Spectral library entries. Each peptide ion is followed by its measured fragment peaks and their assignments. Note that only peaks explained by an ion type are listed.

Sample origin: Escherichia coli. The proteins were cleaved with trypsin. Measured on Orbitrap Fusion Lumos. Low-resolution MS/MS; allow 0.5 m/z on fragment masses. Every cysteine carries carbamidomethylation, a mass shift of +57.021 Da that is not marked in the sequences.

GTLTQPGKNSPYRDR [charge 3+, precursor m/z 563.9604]
(159.08 0.137) (b2)
(175.12 0.529) (y1)
(254.12 0.280) (b3-H2O)
(272.12 0.101) (b3)
(273.16 1.000) (y2-NH3)
(355.15 0.129) (b4-H2O)
(373.19 0.106) (b4)
(454.11 0.080) (y7²⁺)
(545.08 0.079) (y14³⁺)
(547.22 0.148) (y9²⁺)
(595.29 0.992) (y10²⁺)
(659.29 0.089) (y11²⁺)
(689.31 0.106) (y5-NH3)
(710.34 0.290) (y12²⁺)
(766.73 0.075) (y13²⁺)
(776.31 0.079) (y6-NH3)
Confidence: 0.99

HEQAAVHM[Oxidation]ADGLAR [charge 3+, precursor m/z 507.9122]
(158.03 0.083) (y1-NH3)
(175.05 0.272) (y1)
(239.10 0.097) (a2)
(246.17 0.136) (y2)
(267.12 0.082) (b2)
(378.09 0.083) (b3-NH3 or b7-H2O²⁺)
(387.19 0.061) (b7²⁺)
(395.16 0.073) (b3)
(416.22 0.185) (y4)
(444.19 1.000) (y8²⁺)
(449.07 0.069) (b4-NH3)
(466.11 0.106) (b4)
(537.13 0.091) (b5)
(602.18 0.117) (y6)
(608.24 0.068) (a6)
(636.27 0.153) (b6)
Confidence: 0.99